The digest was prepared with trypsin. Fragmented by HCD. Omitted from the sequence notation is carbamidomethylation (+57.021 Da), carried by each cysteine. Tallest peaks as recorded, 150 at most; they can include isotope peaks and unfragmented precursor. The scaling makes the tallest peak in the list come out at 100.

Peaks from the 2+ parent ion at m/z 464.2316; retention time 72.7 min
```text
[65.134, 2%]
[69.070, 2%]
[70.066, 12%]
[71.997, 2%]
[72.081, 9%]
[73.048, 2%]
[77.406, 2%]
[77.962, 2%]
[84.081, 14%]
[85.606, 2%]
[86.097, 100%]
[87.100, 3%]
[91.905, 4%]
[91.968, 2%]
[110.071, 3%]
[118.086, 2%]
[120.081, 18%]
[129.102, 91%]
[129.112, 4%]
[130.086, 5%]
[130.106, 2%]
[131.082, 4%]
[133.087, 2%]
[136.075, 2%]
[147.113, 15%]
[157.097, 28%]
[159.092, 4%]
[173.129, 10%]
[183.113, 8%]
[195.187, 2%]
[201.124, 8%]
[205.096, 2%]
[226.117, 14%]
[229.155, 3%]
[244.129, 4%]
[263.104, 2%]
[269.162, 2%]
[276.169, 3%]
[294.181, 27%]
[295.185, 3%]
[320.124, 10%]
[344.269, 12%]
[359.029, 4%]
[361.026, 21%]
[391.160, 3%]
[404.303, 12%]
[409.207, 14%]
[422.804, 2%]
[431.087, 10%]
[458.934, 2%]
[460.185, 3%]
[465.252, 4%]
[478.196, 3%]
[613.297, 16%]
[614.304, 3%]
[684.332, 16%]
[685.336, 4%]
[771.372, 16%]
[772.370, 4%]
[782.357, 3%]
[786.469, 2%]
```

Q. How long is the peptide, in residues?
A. Residue count: 8.

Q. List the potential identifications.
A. [Carbamyl]-LSAGFDFK (99%)

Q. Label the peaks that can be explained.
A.
147.11  y1 +K
294.18  y2 +F
409.21  y3 +D
613.30  y5 +GF
684.33  y6 +A
771.37  y7 +S
157.10  b1 +[Carbamyl]-L
244.13  b2 +S
130.09  y1-NH3
276.17  y2-H2O
226.12  b2-H2O
129.10  a1
205.10  internal-GF
263.10  internal-FD
320.12  internal-GFD
391.16  internal-AGFD
84.08  K-NH3 immonium
86.10  L/I immonium
120.08  F immonium
87.10  L/I immonium 13C
130.11  a1 13C
295.19  y2 13C
614.30  y5 13C
685.34  y6 13C
772.37  y7 13C

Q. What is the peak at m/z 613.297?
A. mz=613.297; ion=y5; description=the last 5 residues (GFDFK), charge 1+